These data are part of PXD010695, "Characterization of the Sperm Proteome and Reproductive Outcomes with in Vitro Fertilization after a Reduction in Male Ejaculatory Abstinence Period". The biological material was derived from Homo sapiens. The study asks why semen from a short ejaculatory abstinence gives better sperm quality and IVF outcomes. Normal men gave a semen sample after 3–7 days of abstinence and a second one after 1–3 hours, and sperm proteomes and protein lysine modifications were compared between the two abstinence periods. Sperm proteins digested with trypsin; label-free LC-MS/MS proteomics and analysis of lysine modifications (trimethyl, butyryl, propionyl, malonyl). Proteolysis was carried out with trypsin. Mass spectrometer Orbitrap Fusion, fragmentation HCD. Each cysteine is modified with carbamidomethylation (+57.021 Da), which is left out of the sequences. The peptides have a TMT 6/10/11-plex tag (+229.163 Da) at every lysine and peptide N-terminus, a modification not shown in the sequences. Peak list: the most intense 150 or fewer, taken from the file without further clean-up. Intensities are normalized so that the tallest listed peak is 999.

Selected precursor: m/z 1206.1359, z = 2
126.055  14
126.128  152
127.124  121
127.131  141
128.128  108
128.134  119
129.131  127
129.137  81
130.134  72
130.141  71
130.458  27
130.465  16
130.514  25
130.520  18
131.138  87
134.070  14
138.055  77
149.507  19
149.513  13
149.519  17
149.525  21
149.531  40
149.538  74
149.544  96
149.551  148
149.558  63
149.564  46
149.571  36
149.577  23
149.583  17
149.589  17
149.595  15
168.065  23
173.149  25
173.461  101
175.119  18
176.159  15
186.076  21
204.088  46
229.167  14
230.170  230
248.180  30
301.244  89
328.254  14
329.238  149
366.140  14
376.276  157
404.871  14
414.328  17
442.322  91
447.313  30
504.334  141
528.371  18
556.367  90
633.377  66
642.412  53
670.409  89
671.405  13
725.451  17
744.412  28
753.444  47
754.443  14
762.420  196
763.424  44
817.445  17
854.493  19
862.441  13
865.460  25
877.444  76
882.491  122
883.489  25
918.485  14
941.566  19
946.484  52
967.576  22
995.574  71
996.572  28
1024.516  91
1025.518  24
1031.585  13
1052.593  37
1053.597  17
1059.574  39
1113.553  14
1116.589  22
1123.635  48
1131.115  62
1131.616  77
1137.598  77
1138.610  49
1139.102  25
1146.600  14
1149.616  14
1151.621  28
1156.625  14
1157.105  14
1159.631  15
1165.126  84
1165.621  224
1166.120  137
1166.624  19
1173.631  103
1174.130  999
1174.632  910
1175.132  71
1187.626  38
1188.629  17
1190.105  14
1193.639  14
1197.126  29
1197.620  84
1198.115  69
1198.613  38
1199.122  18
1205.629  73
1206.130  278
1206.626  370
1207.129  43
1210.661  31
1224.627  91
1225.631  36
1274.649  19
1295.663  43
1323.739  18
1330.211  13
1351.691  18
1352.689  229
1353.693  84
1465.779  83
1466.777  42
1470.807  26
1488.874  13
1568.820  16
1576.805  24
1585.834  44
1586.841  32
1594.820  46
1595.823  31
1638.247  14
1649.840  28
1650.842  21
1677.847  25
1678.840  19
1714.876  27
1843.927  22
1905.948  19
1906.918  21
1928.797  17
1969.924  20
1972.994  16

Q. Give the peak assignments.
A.
y1 +K	376.28
y2 +A	447.31
y3 +G	504.33
y4 +E	633.38
y5 +E	762.42
y6 +D	877.44
y7 +F	1024.52
y8 +L	1137.60
y9 +S	1224.63
y10 +A	1295.66
y11 +G	1352.69
y12 +I	1465.78
y13 +E	1594.82
y16 +NNM[Oxidation]	1969.92
b1 +V	329.24
b2 +L	442.32
b3 +N	556.37
b4 +N	670.41
b5 +M[Oxidation]	817.45
b6 +E	946.48
b7 +I	1059.57
b8 +G	1116.59
b9 +A	1187.63
b10 +S	1274.65
b13 +LFD	1649.84
y5-H2O	744.41
y13-H2O	1576.81
y14-CH4SO	1677.85
y16-CH4SO	1905.95
b5-CH4SO	753.44
b6-CH4SO	882.49
b7-CH4SO	995.57
b8-CH4SO	1052.59
b9-CH4SO	1123.64
b10-CH4SO	1210.66
b11-CH4SO	1323.74
b12-CH4SO	1470.81
b13-CH4SO	1585.83
b14-CH4SO	1714.88
b15-CH4SO	1843.93
a1	301.24
a2	414.33
a3	528.37
a4	642.41
a6	918.49
a9	1159.63
parent-CH4SO^2	1174.13
parent-H2O^2	1197.13
parent-NH3^2	1197.62
parent^2	1206.13
intact tag	230.17
tag reporter	126.13
tag reporter	127.12
tag reporter	127.13
tag reporter	128.13
tag reporter	128.13
tag reporter	129.13
tag reporter	129.14
tag reporter	130.13
tag reporter	130.14
tag reporter	131.14
b5-CH4SO 13C	754.44
y5 13C	763.42
b6-CH4SO 13C	883.49
b7-CH4SO 13C	996.57
y7 13C	1025.52
b8-CH4SO 13C	1053.60
y8 13C	1138.61
parent-CH4SO^2 13C	1174.63
parent-CH4SO^2 13C2	1175.13
b9 13C	1188.63
parent-NH3^2 13C	1198.12
parent-NH3^2 13C2	1198.61
parent-NH3^2 13C3	1199.12
parent^2 13C	1206.63
parent^2 13C2	1207.13
y9 13C	1225.63
y11 13C	1353.69
y12 13C	1466.78
b13-CH4SO 13C	1586.84
y13 13C	1595.82
b13 13C	1650.84
y14-CH4SO 13C	1678.84

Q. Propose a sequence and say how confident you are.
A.
#1 VLNNM[Oxidation]EIGASLFDEEGAK (99%)

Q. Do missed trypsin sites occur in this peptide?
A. No missed sites.

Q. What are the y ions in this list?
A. y1, y2, y3, y4, y5, y6, y7, y8, y9, y10, y11, y12, y13 and y16.

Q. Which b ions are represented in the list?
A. b1, b2, b3, b4, b5, b6, b7, b8, b9, b10 and b13.